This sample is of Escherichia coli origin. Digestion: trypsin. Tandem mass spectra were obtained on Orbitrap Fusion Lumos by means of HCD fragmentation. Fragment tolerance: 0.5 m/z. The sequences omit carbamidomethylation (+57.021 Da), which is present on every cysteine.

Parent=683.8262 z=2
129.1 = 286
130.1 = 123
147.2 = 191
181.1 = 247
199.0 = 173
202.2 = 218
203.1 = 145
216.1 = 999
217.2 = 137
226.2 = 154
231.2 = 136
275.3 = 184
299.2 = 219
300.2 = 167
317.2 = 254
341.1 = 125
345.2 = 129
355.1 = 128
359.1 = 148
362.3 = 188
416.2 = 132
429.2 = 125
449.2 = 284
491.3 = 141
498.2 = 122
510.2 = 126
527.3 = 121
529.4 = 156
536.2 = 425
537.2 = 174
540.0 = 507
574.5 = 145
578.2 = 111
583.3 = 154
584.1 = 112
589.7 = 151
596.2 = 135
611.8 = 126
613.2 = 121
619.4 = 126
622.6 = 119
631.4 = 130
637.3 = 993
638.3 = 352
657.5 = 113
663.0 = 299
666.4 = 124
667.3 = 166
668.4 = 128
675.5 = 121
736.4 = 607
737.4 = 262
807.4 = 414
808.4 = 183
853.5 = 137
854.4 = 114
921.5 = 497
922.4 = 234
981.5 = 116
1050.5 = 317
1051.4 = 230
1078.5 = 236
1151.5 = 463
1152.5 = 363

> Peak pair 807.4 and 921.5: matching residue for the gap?
The interval measures 114.1 and matches asparagine (N), residue mass 114.0.

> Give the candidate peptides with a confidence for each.
SQTENAVTSSSGAK
Match confidence: 99%
Other possibilities: -

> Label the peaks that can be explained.
129.1 = y1-18, 147.2 = y1, 199.0 = b2-17, 216.1 = b2, 275.3 = y3, 299.2 = b3-18, 317.2 = b3, 345.2 = y4-17, 362.3 = y4, 429.2 = b4-17, 449.2 = y5, 536.2 = y6, 537.2 = y6 M+1, 613.2 = b6-18, 631.4 = b6 or y13-18^2, 637.3 = y7, 638.3 = y7 M+1, 736.4 = y8, 737.4 = y8 M+1, 807.4 = y9, 808.4 = y9 M+1, 921.5 = y10, 922.4 = y10 M+1, 1050.5 = y11, 1051.4 = y11 M+1, 1151.5 = y12, 1152.5 = y12 M+1

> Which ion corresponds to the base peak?
The signal at m/z 216.1 is annotated b2: the first 2 residues (SQ), charge 1+.

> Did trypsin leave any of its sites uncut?
There are none.